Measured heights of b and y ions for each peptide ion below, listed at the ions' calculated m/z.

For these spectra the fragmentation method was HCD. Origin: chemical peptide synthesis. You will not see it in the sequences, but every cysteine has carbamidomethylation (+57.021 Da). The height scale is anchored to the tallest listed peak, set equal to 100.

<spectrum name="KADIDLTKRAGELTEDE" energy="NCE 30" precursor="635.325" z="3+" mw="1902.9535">
<peak_list>
  <peak mz="148.060" intensity="96" ion="y1"/>
  <peak mz="200.139" intensity="5" ion="b2"/>
  <peak mz="263.087" intensity="100" ion="y2"/>
  <peak mz="315.166" intensity="13" ion="b3"/>
  <peak mz="392.130" intensity="10" ion="y3"/>
  <peak mz="428.250" intensity="6" ion="b4"/>
  <peak mz="493.178" intensity="5" ion="y4"/>
  <peak mz="521.306" intensity="4" ion="b9++"/>
  <peak mz="543.277" intensity="18" ion="b5"/>
  <peak mz="556.825" intensity="2" ion="b10++"/>
  <peak mz="585.336" intensity="2" ion="b11++"/>
  <peak mz="649.857" intensity="24" ion="b12++"/>
  <peak mz="656.361" intensity="5" ion="b6"/>
  <peak mz="681.349" intensity="9" ion="y12++"/>
  <peak mz="706.399" intensity="53" ion="b13++"/>
  <peak mz="756.923" intensity="56" ion="b14++"/>
  <peak mz="757.409" intensity="51" ion="b7"/>
  <peak mz="795.404" intensity="7" ion="y14++"/>
  <peak mz="821.444" intensity="93" ion="b15++"/>
  <peak mz="852.918" intensity="11" ion="y15++"/>
  <peak mz="878.957" intensity="72" ion="b16++"/>
  <peak mz="885.504" intensity="4" ion="b8"/>
  <peak mz="888.437" intensity="27" ion="y16++"/>
  <peak mz="1298.706" intensity="3" ion="b12"/>
</peak_list>
</spectrum>

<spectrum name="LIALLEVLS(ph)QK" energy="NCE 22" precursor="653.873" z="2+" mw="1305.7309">
<peak_list>
  <peak mz="147.113" intensity="16" ion="y1"/>
  <peak mz="227.175" intensity="60" ion="b2"/>
  <peak mz="298.213" intensity="40" ion="b3"/>
  <peak mz="411.297" intensity="43" ion="b4"/>
  <peak mz="442.170" intensity="71" ion="y3"/>
  <peak mz="524.381" intensity="21" ion="b5"/>
  <peak mz="540.789" intensity="13" ion="y9++"/>
  <peak mz="555.254" intensity="16" ion="y4"/>
  <peak mz="752.492" intensity="25" ion="b7"/>
  <peak mz="783.365" intensity="35" ion="y6"/>
  <peak mz="865.576" intensity="32" ion="b8"/>
  <peak mz="896.449" intensity="53" ion="y7"/>
  <peak mz="1009.533" intensity="29" ion="y8"/>
  <peak mz="1080.570" intensity="100" ion="y9"/>
</peak_list>
</spectrum>

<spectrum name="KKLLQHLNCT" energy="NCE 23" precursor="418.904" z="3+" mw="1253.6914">
<peak_list>
  <peak mz="120.066" intensity="46" ion="y1"/>
  <peak mz="129.102" intensity="12" ion="b2++"/>
  <peak mz="257.197" intensity="2" ion="b2"/>
  <peak mz="280.096" intensity="15" ion="y2"/>
  <peak mz="370.281" intensity="1" ion="b3"/>
  <peak mz="374.745" intensity="8" ion="b6++"/>
  <peak mz="394.139" intensity="1" ion="y3"/>
  <peak mz="431.287" intensity="16" ion="b7++"/>
  <peak mz="483.365" intensity="1" ion="b4"/>
  <peak mz="488.309" intensity="100" ion="b8++"/>
  <peak mz="568.324" intensity="56" ion="b9++"/>
  <peak mz="611.424" intensity="1" ion="b5"/>
  <peak mz="748.483" intensity="1" ion="b6"/>
</peak_list>
</spectrum>